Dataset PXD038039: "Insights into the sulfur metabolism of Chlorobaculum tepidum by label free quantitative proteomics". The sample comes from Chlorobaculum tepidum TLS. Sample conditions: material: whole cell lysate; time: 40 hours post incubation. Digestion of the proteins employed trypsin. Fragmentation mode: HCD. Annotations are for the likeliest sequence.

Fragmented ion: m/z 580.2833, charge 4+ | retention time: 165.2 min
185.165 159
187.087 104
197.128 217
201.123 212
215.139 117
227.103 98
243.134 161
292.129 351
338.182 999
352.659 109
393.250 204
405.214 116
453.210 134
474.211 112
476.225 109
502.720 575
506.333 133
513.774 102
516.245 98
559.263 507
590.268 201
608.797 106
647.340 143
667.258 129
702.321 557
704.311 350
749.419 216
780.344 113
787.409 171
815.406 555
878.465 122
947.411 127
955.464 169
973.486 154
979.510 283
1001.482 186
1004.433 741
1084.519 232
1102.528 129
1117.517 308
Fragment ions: y2 (338.182), y3 (453.210), y4 (590.268), y5 (704.311), y5^2 (352.659), y7 (947.411), y7^2 (474.211), y8 (1004.433), y8^2 (502.720), y9 (1117.517), y9^2 (559.263), y10^2 (608.797), b4 (476.225), b6 (702.321), b7 (815.406), b8 (1001.482), b9 (1102.528), b2-H2O (187.087), b9-H2O (1084.519), a3 (292.129), a7 (787.409), a8 (973.486), int(TV) (201.123), int(EL-CO) (215.139), int(PE) (227.103), int(EL) (243.134)
Hits: {"GFDRPELWTVIGGWNHDYR": "very high, 99%"}
Modified residues: none
Theoretical neutral mass: 2317.1028 Da
Matched intensity: 77%
Bond coverage: 12 of 18
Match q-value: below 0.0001
Source protein: prolyl oligopeptidase (CT1301, Q8KCV9)
Location: 384-402
Organism: Chlorobaculum tepidum
Observed mass: 2317.104 Da